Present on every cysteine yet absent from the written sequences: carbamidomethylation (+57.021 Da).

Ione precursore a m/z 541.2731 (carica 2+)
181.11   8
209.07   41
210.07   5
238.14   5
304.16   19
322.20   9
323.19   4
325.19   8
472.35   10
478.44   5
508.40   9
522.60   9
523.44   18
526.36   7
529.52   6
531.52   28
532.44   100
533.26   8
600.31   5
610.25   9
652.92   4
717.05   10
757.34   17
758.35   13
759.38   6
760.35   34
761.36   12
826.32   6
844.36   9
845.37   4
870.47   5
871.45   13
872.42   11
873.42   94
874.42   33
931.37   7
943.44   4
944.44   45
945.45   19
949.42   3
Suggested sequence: HALCQFSSK[+4.0251] (99%)
PTMs: a SILAC label on K9; Chemical formula: C46H68[2H]4N14O14S; Monoisotopic mass: 1080.5324 Da; Mass error: -0.7 ppm; Intensity explained: 75%; Backbone bonds with an ion: 8 of 8; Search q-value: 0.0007; Source protein: Interferon-induced GTP-binding protein Mx2 (MX2, P20592); Measured neutral mass: 1080.532 Da; Residues whose order the peaks leave open: none
Ions assigned:
  238.14 y2
  325.19 y3
  472.35 y4
  600.31 y5
  760.35 y6
  873.42 y7
  944.44 y8
  209.07 b2
  322.20 b3
  610.25 b5
  757.34 b6
  844.36 b7
  931.37 b8
  304.16 b3-H2O
  826.32 b7-H2O
  181.11 a2
  532.44 parent-H2O^2
  761.36 y6+i
  845.37 b7+i
  874.42 y7+i
  945.45 y8+i

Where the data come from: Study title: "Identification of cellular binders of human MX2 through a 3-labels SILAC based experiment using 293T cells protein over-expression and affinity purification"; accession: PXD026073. The sample derives from Homo sapiens. The study searches for cellular proteins that bind the interferon-induced antiviral protein MX2 in human 293T cells. Tagged MX2, MX1, the MX2 R11-13A mutant, GFP or GFP fused to the MX2 amino-terminal domain, or empty vector were over-expressed in cells labelled by 3-plex SILAC, affinity purified, pooled and compared by binding protein ratios. The protease used was trypsin. The experiment used LTQ Orbitrap Velos as its mass spectrometer. MS2 resolution: low (0.5 m/z tolerance).